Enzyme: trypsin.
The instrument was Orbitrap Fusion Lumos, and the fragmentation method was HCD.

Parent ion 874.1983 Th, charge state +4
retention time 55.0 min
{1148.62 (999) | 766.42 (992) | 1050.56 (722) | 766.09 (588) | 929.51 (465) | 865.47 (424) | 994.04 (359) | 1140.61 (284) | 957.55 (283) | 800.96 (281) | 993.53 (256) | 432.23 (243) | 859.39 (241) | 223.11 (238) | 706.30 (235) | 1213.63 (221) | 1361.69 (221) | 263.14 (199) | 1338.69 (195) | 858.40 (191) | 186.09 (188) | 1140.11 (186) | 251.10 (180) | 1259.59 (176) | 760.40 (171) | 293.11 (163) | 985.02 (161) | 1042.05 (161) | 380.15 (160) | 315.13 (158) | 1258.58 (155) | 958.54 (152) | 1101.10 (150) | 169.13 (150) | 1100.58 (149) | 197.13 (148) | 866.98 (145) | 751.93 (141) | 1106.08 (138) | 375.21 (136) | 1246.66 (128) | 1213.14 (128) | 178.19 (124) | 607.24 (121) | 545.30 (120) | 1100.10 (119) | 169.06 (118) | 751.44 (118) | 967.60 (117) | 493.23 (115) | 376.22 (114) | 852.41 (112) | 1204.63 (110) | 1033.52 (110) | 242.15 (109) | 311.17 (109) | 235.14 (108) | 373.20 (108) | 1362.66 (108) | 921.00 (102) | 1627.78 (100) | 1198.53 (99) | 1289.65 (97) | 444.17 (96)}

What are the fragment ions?
375.21: y3 | 432.23: y4 | 545.30: y5 | 967.60: y9 | 751.44: y13^2+ | 800.96: y14^2+ | 865.47: y15^2+ | 929.51: y16^2+ | 993.53: y17^2+ | 1050.56: y18^2+ | 1100.10: y19^2+ | 1148.62: y20^2+ | 766.09: y20^3+ | 1213.14: y21^2+ | 186.09: b2 | 315.13: b3 | 444.17: b4 | 607.24: b5 | 706.30: b6 | 1198.53: b10 | 921.00: y16-17^2+ | 985.02: y17-17^2+ | 1042.05: y18-17^2+ | 1140.11: y20-17^2+ | 1204.63: y21-17^2+ | 169.06: b2-17 | 169.13: internal PV-28 | 197.13: internal PV | 223.11: internal SY-28 | 235.14: internal YV-28 | 251.10: internal SY | 263.14: internal YV | 293.11: internal EY | 311.17: internal PVN | 376.22: internal YVL | 380.15: internal SYE | 493.23: internal LSYE | 766.42: y20^3+ isotope | 994.04: y17^2+ isotope | 1140.61: y20-17^2+ isotope

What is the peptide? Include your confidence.
1) GQEEYVLSYEPVNQQEVNYTRPVIILGPMK [confident, 99%]

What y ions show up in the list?
y3, y4, y5, y9, y13, y14, y15, y16, y17, y18, y19, y20 and y21.

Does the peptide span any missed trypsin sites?
No missed cleavages.

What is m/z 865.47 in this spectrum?
m/z 865.47 is assigned as y15^2+, that is, the last 15 residues (EVNYTRPVIILGPMK), charge 2+.